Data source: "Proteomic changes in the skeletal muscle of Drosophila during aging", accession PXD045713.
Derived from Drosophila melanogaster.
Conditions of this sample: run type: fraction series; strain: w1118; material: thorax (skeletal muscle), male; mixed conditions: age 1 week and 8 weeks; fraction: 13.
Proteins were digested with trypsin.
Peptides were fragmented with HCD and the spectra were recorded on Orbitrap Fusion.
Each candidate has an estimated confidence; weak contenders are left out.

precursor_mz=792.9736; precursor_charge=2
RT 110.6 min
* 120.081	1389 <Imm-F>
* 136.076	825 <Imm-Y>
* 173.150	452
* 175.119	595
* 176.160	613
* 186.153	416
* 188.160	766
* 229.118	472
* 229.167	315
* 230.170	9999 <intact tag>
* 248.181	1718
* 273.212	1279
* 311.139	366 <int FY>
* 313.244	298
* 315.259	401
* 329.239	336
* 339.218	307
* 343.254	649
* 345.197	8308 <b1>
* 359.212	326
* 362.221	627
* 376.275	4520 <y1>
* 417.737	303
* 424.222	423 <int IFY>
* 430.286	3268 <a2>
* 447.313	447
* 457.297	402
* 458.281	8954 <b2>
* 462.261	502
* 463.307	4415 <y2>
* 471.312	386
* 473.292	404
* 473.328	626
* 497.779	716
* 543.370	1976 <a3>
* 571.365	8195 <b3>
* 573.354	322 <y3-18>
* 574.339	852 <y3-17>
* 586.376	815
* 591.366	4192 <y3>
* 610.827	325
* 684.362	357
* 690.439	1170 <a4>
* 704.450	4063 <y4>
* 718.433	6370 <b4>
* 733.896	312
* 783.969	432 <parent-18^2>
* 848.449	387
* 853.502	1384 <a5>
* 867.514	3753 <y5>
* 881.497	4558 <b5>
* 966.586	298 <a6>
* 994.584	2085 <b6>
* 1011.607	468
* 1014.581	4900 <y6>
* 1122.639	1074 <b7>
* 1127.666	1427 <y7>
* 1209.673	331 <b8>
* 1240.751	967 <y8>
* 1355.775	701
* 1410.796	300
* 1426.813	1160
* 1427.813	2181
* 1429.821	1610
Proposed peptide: (tmt)-DLIFYLQSK(tmt)
Conf.: almost certain
Formula: C70[13C]8H123N13[15N]2O19
Precursor error: -0.1 ppm
Backbone bonds with an ion: 8 of 8
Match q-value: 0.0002
Precursor neutral mass: 1583.933 Da